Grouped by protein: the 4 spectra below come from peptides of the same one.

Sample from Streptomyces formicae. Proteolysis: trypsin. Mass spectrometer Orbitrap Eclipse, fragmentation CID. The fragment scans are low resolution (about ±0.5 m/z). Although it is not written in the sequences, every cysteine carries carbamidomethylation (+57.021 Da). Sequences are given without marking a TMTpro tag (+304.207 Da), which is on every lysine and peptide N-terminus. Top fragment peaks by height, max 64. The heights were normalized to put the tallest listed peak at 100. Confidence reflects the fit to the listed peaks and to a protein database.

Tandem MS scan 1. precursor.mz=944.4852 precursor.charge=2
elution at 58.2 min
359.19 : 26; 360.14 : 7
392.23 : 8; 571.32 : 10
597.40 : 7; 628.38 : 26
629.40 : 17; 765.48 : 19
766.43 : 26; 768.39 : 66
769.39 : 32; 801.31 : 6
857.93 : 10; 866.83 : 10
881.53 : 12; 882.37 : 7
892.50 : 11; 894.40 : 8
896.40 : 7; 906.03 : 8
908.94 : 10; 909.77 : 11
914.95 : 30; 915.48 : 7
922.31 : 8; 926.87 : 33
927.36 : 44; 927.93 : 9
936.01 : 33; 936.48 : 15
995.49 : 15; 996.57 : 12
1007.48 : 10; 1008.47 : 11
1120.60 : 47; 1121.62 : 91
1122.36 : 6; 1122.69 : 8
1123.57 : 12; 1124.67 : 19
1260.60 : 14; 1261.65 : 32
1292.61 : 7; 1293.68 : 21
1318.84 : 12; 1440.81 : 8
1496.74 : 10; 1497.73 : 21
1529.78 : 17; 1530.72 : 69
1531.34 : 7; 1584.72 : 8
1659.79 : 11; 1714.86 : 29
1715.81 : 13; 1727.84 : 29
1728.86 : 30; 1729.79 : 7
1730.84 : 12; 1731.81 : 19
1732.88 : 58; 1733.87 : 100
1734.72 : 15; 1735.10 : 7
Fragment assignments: {"y3": 359.19, "y5": 571.32, "y6": 628.38, "y7": 765.48, "y9": 1007.48, "y10": 1120.60, "y12": 1292.61, "y14": 1496.74, "b1": 392.23, "b5": 768.39, "b6": 881.53, "b7": 995.49, "b8": 1123.57, "b9": 1260.60, "b12": 1529.78, "y3 isotope": 360.14, "b5 isotope": 769.39, "b6 isotope": 882.37}
Plausible peptides: {"SGFGDLNQHGPDAIR": "firm, 99%"}

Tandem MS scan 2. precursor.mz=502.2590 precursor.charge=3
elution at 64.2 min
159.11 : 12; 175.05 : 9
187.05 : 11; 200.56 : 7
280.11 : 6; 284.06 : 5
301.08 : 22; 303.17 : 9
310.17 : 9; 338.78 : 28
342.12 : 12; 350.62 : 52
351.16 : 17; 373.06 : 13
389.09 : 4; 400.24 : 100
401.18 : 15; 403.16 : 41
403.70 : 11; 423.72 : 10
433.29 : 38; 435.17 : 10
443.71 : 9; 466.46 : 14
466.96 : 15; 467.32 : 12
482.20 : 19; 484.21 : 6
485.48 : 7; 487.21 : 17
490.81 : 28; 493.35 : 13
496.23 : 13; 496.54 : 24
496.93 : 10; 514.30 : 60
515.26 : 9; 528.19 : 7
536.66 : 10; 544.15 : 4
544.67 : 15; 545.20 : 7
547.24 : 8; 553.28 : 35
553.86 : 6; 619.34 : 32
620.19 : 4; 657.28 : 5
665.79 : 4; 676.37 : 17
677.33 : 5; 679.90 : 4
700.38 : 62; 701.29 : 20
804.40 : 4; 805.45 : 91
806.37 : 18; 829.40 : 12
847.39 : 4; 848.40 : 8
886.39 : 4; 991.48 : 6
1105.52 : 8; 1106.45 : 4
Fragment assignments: {"y1": 175.05, "y2": 303.17, "y3": 400.24, "y3++": 200.56, "y4": 514.30, "y5": 700.38, "y5++": 350.62, "y6": 829.40, "y7": 886.39, "y7++": 443.71, "y8++": 536.66, "b1": 433.29, "b2": 619.34, "b2++": 310.17, "b3": 676.37, "b4": 805.45, "b4++": 403.16, "b5": 991.48, "b6": 1105.52, "b6++": 553.28, "b8++": 665.79, "b5-H2O++": 487.21, "imm W": 159.11, "y3 isotope": 401.18, "y4 isotope": 515.26, "b2 isotope": 620.19, "b3 isotope": 677.33, "y5 isotope": 701.29, "b4 isotope": 806.37, "b6 isotope": 1106.45}
Plausible peptides: {"QWGEWNPQR": "firm, 99%"}

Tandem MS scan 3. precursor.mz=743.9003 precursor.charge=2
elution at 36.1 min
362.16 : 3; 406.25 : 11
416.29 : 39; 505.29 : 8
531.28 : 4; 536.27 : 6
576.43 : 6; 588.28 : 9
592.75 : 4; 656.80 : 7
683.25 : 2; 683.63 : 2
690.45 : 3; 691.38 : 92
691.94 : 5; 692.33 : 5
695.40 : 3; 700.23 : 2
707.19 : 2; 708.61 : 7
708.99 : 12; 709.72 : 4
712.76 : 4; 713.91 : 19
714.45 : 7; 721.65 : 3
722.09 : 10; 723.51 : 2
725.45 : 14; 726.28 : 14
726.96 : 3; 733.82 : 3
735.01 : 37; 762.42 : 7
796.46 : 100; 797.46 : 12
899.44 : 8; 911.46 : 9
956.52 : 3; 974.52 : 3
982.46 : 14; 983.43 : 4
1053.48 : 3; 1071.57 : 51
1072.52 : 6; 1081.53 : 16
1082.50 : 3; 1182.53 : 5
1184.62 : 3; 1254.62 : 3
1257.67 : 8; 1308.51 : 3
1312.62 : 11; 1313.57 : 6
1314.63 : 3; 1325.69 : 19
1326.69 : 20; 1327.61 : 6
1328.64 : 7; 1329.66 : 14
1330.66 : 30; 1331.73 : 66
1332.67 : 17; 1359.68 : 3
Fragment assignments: {"y3": 416.29, "y4": 531.28, "y5": 588.28, "y6": 725.45, "y7": 796.46, "y8": 911.46, "y9": 982.46, "y10": 1081.53, "b1": 406.25, "b2": 505.29, "b3": 576.43, "b4": 691.38, "b5": 762.42, "b6": 899.44, "b7": 956.52, "b8": 1071.57, "b9": 1184.62, "b10": 1312.62, "b8-H2O": 1053.48, "precursor-H2O++": 735.01, "y7 isotope": 797.46, "y9 isotope": 983.43, "b8 isotope": 1072.52, "y10 isotope": 1082.50, "b10 isotope": 1313.57}
Plausible peptides: {"TVADAHGDIQR": "firm, 99%"}

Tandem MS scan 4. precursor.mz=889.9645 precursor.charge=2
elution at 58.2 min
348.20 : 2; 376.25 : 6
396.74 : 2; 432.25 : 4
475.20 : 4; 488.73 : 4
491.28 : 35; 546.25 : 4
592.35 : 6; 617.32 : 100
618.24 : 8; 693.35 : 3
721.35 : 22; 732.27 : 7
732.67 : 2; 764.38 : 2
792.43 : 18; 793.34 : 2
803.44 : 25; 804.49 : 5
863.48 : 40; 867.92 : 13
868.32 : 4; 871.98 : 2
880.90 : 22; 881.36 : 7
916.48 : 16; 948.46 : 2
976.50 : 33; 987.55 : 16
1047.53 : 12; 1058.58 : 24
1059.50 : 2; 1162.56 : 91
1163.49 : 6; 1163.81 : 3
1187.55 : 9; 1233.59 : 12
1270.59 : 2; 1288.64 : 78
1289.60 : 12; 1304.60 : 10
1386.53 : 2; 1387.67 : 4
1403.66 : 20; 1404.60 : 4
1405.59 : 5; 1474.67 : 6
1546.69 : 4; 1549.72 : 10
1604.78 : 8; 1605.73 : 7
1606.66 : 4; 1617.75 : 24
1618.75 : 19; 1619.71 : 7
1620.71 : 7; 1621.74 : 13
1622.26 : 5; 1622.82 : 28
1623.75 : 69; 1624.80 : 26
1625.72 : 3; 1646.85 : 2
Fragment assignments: {"y4": 475.20, "y5": 546.25, "y6": 617.32, "y7": 732.27, "y8": 803.44, "y9": 916.48, "y10": 987.55, "y11": 1058.58, "y12": 1187.55, "y13": 1288.64, "y14": 1403.66, "b1": 376.25, "b2": 491.28, "b3": 592.35, "b4": 721.35, "b5": 792.43, "b6": 863.48, "b7": 976.50, "b8": 1047.53, "b9": 1162.56, "b10": 1233.59, "b11": 1304.60, "b12": 1405.59, "b14": 1604.78, "y13-H2O": 1270.59, "b12-H2O": 1387.67, "a1": 348.20, "a4": 693.35, "a5": 764.38, "a7": 948.46, "precursor-H2O++": 880.90, "y6 isotope": 618.24, "b5 isotope": 793.34, "y8 isotope": 804.49, "y11 isotope": 1059.50, "b9 isotope": 1163.49, "y13 isotope": 1289.60, "y14 isotope": 1404.60, "b14 isotope": 1605.73}
Plausible peptides: {"ADTEAAIADAATAQR": "firm, 99%"}

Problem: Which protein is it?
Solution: methylmalonate-semialdehyde dehydrogenase (CoA acylating) (KY5_7614, A0A291QM61).

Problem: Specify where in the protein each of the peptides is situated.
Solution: ADTEAAIADAATAQR (42-56), QWGEWNPQR (57-65), TVADAHGDIQR (95-105), SGFGDLNQHGPDAIR (457-471).

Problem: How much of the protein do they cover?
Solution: The covered part amounts to 50 of 499 residues (10%).